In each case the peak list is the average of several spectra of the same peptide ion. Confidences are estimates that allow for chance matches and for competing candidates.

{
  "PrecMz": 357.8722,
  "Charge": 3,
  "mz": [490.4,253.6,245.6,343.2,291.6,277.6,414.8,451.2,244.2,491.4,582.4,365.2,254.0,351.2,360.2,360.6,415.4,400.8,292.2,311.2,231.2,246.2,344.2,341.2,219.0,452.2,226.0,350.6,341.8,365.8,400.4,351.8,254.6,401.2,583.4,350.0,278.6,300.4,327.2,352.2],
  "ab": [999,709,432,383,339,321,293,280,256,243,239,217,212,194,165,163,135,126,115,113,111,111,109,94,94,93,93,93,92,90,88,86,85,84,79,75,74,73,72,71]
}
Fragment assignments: 244.2 y2; 245.6 y4^2; 291.6 b5^2; 311.2 y5^2; 343.2 y3; 365.2 b6^2; 414.8 b7^2; 451.2 b4; 452.2 b4 13C; 490.4 y4; 491.4 y4 13C; 582.4 b5; 583.4 b5 13C
Suggested sequence: SHILMFVPK
ID confidence: good
Mods: none | Elemental formula: C51H82N12O11S | Calculated monoisotopic mass: 1070.5947 Da | Cleavages seen: 4 of 8 | Residues whose order the peaks leave open: S1-L4, P8-K9

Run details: Organism(s): Danio rerio. Fragmentation type: CID. MS2 resolution: low (0.5 m/z tolerance).